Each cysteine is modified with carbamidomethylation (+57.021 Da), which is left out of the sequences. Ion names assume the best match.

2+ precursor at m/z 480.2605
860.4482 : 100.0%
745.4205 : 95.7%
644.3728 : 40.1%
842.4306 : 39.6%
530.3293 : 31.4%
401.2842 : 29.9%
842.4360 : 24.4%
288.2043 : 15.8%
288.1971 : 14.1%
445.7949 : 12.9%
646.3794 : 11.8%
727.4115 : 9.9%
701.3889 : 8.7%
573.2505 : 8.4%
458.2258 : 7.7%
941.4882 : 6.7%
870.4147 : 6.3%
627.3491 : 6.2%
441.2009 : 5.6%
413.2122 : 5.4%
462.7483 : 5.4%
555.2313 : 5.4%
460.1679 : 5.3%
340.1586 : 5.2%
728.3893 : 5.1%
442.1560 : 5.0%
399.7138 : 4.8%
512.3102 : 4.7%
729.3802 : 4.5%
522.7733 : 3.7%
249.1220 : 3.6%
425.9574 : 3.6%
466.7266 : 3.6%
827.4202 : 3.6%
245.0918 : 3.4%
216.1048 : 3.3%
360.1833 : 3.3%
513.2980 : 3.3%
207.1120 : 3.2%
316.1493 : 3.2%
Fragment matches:
y7: 860.4482
y6: 745.4205
y5: 644.3728
y4: 530.3293
y3: 401.2842
y7-H2O: 842.4360
y2: 288.2043
y6-H2O: 727.4115
TNEL internal: 458.2258
y5-NH3: 627.3491
DTNE internal: 460.1679
y6-NH3: 728.3893
y4-NH3: 513.2980
b3: 316.1493
Peptide call: VDTNELIR
Confidence: almost certain, 99%
Close rivals: nothing close
Modifications: none | Formula: C40H70N12O15 | Precursor error: -2.0 ppm | Matched intensity: 67% | Source protein: Beta sliding clamp (dnaN, B8GXP6) | Location: 131-138 | Taxon: Caulobacter vibrioides | Termini: one end was not made by the enzyme | Order not fixed by the main ion series: I7-R8

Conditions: Sample species: Caulobacter vibrioides NA1000. Cleavage enzyme: trypsin. Instrument = timsTOF Pro.